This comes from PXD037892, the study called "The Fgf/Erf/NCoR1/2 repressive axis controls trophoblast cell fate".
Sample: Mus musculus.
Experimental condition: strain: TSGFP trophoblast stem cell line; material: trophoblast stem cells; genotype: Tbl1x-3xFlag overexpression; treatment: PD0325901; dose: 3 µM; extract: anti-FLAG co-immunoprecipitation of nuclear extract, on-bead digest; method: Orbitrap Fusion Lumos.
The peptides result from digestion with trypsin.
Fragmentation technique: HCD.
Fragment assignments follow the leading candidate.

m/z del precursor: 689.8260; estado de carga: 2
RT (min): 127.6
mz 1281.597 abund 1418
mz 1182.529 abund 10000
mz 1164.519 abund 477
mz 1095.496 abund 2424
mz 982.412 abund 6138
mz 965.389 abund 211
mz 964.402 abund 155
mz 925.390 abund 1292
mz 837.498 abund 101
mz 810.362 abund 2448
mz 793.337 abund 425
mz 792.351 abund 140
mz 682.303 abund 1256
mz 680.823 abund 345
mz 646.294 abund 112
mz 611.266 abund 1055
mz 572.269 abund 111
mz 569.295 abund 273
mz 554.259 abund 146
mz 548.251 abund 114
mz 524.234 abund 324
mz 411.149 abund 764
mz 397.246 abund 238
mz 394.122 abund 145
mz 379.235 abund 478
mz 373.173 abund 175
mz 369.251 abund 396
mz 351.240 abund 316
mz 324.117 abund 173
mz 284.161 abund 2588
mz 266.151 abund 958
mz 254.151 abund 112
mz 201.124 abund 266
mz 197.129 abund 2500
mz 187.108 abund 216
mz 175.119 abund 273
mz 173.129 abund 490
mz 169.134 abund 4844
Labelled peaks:
| m/z | ion |
|---|---|
| 169.134 | a2 |
| 173.129 | internal SL-CO |
| 175.119 | y1 |
| 187.108 | internal VS |
| 197.129 | b2 |
| 201.124 | internal SL |
| 266.151 | b3-H2O |
| 284.161 | b3 |
| 324.117 | y2 |
| 369.251 | a4 |
| 373.173 | internal SLGD |
| 379.235 | b4-H2O |
| 394.122 | y3-NH3 |
| 397.246 | b4 |
| 411.149 | y3 |
| 524.234 | y4 |
| 548.251 | y10++ |
| 569.295 | b6 |
| 611.266 | y5 |
| 680.823 | precursor-H2O++ |
| 682.303 | y6 |
| 792.351 | y7-H2O |
| 793.337 | y7-NH3 |
| 810.362 | y7 |
| 925.390 | y8 |
| 964.402 | y9-H2O |
| 965.389 | y9-NH3 |
| 982.412 | y9 |
| 1095.496 | y10 |
| 1164.519 | y11-H2O |
| 1182.529 | y11 |
| 1281.597 | y12 |
Best candidate: PVSLGDQASISC(mmts)R
Assignment confidence: 99%
Other candidates: none close
Bond coverage: 12 of 12
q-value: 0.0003
Neutral mass: 1377.637 Da
Order not fixed by the main ion series: none